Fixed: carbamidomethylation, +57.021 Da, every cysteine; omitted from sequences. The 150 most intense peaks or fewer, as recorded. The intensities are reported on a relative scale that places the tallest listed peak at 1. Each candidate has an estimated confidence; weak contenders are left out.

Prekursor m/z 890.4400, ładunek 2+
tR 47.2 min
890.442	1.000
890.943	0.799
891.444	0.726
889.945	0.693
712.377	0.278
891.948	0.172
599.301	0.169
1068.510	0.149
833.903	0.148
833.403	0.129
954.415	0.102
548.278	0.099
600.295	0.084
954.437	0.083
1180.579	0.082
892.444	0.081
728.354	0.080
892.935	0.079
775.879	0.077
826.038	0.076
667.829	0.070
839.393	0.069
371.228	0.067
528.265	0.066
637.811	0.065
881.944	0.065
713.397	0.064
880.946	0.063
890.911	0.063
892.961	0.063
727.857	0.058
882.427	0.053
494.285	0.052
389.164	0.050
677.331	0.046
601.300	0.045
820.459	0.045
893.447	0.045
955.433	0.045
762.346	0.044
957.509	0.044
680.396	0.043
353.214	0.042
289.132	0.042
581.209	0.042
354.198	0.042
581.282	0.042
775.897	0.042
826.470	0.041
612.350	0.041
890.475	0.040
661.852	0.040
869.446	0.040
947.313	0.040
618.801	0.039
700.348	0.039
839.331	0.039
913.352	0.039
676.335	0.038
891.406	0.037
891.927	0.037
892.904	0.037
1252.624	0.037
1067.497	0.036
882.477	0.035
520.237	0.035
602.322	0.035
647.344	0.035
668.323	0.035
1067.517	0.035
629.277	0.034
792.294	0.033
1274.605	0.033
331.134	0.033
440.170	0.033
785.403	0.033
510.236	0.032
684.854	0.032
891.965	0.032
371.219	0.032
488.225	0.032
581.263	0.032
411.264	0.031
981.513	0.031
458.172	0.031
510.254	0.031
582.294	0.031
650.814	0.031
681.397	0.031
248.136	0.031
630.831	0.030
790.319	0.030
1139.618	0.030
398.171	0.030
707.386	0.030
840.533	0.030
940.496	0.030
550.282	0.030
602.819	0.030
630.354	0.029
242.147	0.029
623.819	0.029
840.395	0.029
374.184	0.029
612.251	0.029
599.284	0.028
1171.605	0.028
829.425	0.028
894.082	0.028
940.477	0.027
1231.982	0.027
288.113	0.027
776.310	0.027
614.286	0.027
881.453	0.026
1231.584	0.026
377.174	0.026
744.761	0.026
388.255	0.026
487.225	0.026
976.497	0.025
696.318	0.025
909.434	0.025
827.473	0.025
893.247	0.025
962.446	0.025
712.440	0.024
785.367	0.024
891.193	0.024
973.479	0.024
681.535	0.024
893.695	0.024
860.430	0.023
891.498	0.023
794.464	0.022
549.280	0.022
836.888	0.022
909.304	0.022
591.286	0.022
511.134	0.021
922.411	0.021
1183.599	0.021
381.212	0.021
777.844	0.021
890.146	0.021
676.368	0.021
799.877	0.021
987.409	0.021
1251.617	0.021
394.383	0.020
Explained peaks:
388.255: y3 +QIK
548.278: y4 +C
676.335: y5 +Q
839.393: y6 +Y
954.437: y7 +D
1067.517: y8 +L
1180.579: y9 +L
1251.617: y10 +A
833.403: y14^2
528.265: b5
599.301: b6 +A
712.377: b7 +L
940.496: b9 +LD
371.228: y3-NH3
582.294: y9-NH3^2
775.879: y13-H2O^2
381.212: b4-H2O
510.254: b5-H2O
581.282: b6-H2O
880.946: p-H2O^2
889.945: p^2
389.164: internal-TSEA
520.237: internal-LDYQ
549.280: y4 iso1
833.903: y14^2 iso1
840.395: y6 iso1
881.453: p-H2O^2 iso1
890.442: p^2 iso1
890.943: p^2 iso2
891.444: p^2 iso3
955.433: y7 iso1
1252.624: y10 iso1
Match: LPTSEALLDYQCQIK with an M+1 precursor - likely, 75%; LPTSEALLDYQ[Deamidated]CQIK - unlikely, 10%
The extra dalton could be deamidation or an isotope peak.

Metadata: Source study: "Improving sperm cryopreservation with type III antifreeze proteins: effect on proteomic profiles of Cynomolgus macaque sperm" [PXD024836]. The sample: organism: Macaca fascicularis; material: sperm. Digestion enzyme: trypsin. Run on timsTOF Pro.